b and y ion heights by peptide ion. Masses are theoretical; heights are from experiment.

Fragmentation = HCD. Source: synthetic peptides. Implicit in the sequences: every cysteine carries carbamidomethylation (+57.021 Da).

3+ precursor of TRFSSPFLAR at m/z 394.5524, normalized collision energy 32
175.119 <39> [y_1+]
180.124 <2> [y_3++]
246.156 <33> [y_2+]
246.632 <1> [b_4++]
258.156 <14> [b_2+]
290.148 <1> [b_5++]
302.184 <24> [y_5++]
338.674 <4> [b_6++]
359.240 <100> [y_3+]
405.224 <7> [b_3+]
492.257 <17> [b_4+]
506.309 <89> [y_4+]
579.289 <86> [b_5+]
603.361 <39> [y_5+]
676.341 <1> [b_6+]
690.393 <1> [y_6+]
823.410 <7> [b_7+]

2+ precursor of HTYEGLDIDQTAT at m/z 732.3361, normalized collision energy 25
120.066 <13> [y_1+]
191.103 <28> [y_2+]
239.114 <21> [b_2+]
292.150 <16> [y_3+]
351.166 <2> [b_6++]
408.680 <5> [b_7++]
420.209 <6> [y_4+]
465.222 <25> [b_8++]
522.735 <17> [b_9++]
531.220 <21> [b_4+]
535.236 <8> [y_5+]
586.765 <13> [b_10++]
588.241 <7> [b_5+]
637.288 <100> [b_11++]
648.320 <2> [y_6+]
672.807 <9> [b_12++]
701.325 <53> [b_6+]
763.347 <2> [y_7+]
816.352 <63> [b_7+]
929.436 <90> [b_8+]
933.452 <1> [y_9+]
1044.463 <54> [b_9+]
1062.495 <2> [y_10+]
1172.522 <51> [b_10+]
1273.570 <28> [b_11+]
1344.607 <4> [b_12+]

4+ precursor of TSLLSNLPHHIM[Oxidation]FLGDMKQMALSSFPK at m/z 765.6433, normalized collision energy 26
147.113 <11> [y_1+]
189.087 <38> [b_2+]
244.166 <35> [y_2+]
302.171 <40> [b_3+]
415.255 <11> [b_4+]
478.266 <3> [y_4+]
502.287 <4> [b_5+]
504.763 <4> [y_9++]
565.298 <9> [y_5+]
634.331 <41> [y_11++]
720.355 <8> [y_13++]
727.371 <5> [b_19+++]
749.419 <15> [y_7+]
754.390 <10> [b_13++]
777.720 <40> [y_20+++]
810.932 <5> [b_14++]
815.414 <14> [y_21+++]
832.425 <11> [b_22+++]
850.431 <6> [y_15++]
853.429 <24> [y_22+++]
861.436 <16> [b_23+++]
880.460 <24> [y_8+]
882.439 <100> [y_23+++]
896.956 <13> [b_16++]
920.134 <59> [y_24+++]
957.829 <30> [y_25+++]
962.476 <9> [b_17++]
1008.518 <14> [y_9+]

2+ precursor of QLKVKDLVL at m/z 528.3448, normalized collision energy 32
132.102 <100> [y_1+]
231.170 <56> [y_2+]
242.150 <15> [b_2+]
370.245 <5> [b_3+]
462.797 <51> [b_8++]
587.376 <14> [y_5+]
686.445 <14> [y_6+]
712.435 <9> [b_6+]
814.540 <45> [y_7+]
825.519 <15> [b_7+]
924.588 <84> [b_8+]

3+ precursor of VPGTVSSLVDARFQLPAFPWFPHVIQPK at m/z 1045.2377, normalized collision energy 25
147.113 <8> [y_1+]
197.128 <24> [b_2+]
244.166 <42> [y_2+]
254.150 <10> [b_3+]
355.198 <58> [b_4+]
372.224 <18> [y_3+]
454.266 <31> [b_5+]
485.308 <12> [y_4+]
624.848 <64> [y_10++]
698.382 <27> [y_11++]
729.391 <18> [b_14++]
741.414 <21> [b_8+]
782.427 <35> [y_13++]
785.933 <43> [b_15++]
818.488 <61> [y_7+]
869.978 <25> [b_17++]
943.512 <62> [b_18++]
955.509 <45> [b_10+]
965.557 <42> [y_8+]
1054.583 <13> [y_17++]
1090.102 <49> [y_18++]
1147.615 <28> [y_19++]
1197.150 <29> [y_20++]
1248.689 <100> [y_10+]
1253.692 <14> [y_21++]
1275.668 <12> [b_23++]
1297.208 <22> [y_22++]
1325.203 <11> [b_24++]
1340.724 <79> [y_23++]
1390.258 <34> [y_24++]
1440.782 <12> [y_25++]
1445.774 <10> [b_26++]
1469.292 <42> [y_26++]
1517.819 <11> [y_27++]
1563.847 <31> [y_13+]
1570.859 <17> [b_15+]
1886.017 <9> [b_18+]

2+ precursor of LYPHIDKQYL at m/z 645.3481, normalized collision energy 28
132.102 <2> [y_1+]
277.155 <9> [b_2+]
295.165 <9> [y_2+]
458.748 <17> [y_7++]
498.269 <6> [b_8++]
507.274 <100> [y_8++]
511.266 <3> [b_4+]
551.319 <2> [y_4+]
579.801 <4> [b_9++]
588.806 <8> [y_9++]
624.350 <2> [b_5+]
666.346 <6> [y_5+]
739.377 <1> [b_6+]
779.430 <12> [y_6+]
867.472 <3> [b_7+]
916.489 <7> [y_7+]
995.531 <5> [b_8+]
1013.541 <24> [y_8+]

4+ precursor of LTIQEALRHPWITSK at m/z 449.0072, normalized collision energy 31
147.113 <16> [y_1+]
215.139 <33> [b_2+]
234.145 <19> [y_2+]
335.193 <30> [y_3+]
366.208 <59> [y_6++]
403.568 <1> [y_10+++]
434.737 <1> [y_7++]
446.582 <1> [y_11+++]
448.277 <26> [y_4+]
489.269 <10> [y_12+++]
512.788 <2> [y_8++]
526.963 <22> [y_13+++]
549.639 <1> [b_14+++]
560.646 <23> [y_14+++]
569.330 <5> [y_9++]
580.333 <3> [b_10++]
604.849 <22> [y_10++]
634.356 <20> [y_5+]
669.370 <55> [y_11++]
673.372 <4> [b_11++]
731.409 <23> [y_6+]
733.399 <100> [y_12++]
789.941 <5> [y_13++]
868.468 <3> [y_7+]
925.547 <5> [b_8+]

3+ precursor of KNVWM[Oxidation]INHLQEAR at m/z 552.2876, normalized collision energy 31
175.119 <30> [y_1+]
243.145 <12> [b_2+]
246.156 <62> [y_2+]
342.214 <17> [b_3+]
375.199 <19> [y_3+]
377.204 <25> [y_6++]
434.225 <14> [y_7++]
490.767 <7> [y_8++]
503.257 <78> [y_4+]
528.293 <4> [b_4+]
564.285 <30> [y_9++]
616.341 <69> [y_5+]
657.325 <100> [y_10++]
705.353 <13> [b_11++]
706.859 <56> [y_11++]
753.400 <44> [y_6+]
763.880 <68> [y_12++]
788.412 <6> [b_6+]
867.443 <43> [y_7+]
902.455 <11> [b_7+]
980.527 <30> [y_8+]
1127.563 <5> [y_9+]